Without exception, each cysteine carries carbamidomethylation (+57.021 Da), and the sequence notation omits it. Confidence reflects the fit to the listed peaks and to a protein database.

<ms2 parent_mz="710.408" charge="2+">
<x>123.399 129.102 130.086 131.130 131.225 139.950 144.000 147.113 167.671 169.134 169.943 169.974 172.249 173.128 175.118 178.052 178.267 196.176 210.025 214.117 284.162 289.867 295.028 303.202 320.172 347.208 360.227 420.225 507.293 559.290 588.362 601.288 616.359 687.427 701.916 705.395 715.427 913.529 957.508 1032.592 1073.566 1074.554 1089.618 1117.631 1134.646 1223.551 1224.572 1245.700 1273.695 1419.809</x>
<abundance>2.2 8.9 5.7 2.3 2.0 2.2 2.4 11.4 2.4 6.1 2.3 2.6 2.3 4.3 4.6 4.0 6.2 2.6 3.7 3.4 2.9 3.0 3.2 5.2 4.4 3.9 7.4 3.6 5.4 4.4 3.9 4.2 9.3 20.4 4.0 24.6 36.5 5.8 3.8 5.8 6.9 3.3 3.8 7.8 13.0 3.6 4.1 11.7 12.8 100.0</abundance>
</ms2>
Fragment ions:
y1 +K	147.113
y2 +K[Formyl]	303.202
y3 +G	360.227
y4 +F	507.293
y6 +PT	705.395
b5	616.359
b6 +V	715.427
b8 +PT	913.529
b10 +FG	1117.631
b11 +K[Formyl]	1273.695
y1-18	129.102
y1-17	130.086
y11-18	1245.700
a5	588.362
a6	687.427
a10	1089.618
precursor	1419.809
internal PTFGK[Formyl]	559.290
What it could be:
1. RFVNVVPTFGK[Formyl]K (90%)
PTMs: formylation on K11; Chemical formula: C67H106N18O16; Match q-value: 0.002; From protein: Ubiquitin-like FUBI-ribosomal protein eS30 fusion protein (FAU, P62861); Position in protein: 115-126; Protein's organism: Homo sapiens; Residues the ladder does not order: R1-V5, P7-T8

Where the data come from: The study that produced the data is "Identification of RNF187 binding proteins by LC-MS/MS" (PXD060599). Species of origin: Homo sapiens. The study asks which proteins bind the E3 ubiquitin ligase RNF187 in human spermatogonial stem cells. A human spermatogonial stem cell line was transfected with either a GFP control plasmid or a Flag-RNF187 plasmid. Anti-Flag immunoprecipitates were analysed by in-gel digestion and label-free LC-MS/MS. Anti-Flag immunoprecipitation from transfected SSC lysates; SDS-PAGE, in-gel DTT/IAA reduction-alkylation, trypsin digestion, StageTip desalting; nano-LC (Easy-nLC 1200, C18 75 µm x 160 mm) on Orbitrap Fusion Lumos, DDA, HCD, label-free. Experimental condition: strain: human spermatogonial stem cell line; material: cell lysate immunoprecipitate; treatment: Flag-RNF187 bait (anti-Flag IP); genotype: overexpression of Flag-RNF187; medium: DMEM/F-12 with 10% FBS; extract: anti-Flag immunoprecipitation, in-gel tryptic digest. Protein digestion was performed with trypsin. MS instrument: Orbitrap Fusion Lumos. Multiply charged fragments may be listed at their singly charged m/z, since the data were charge-deconvoluted.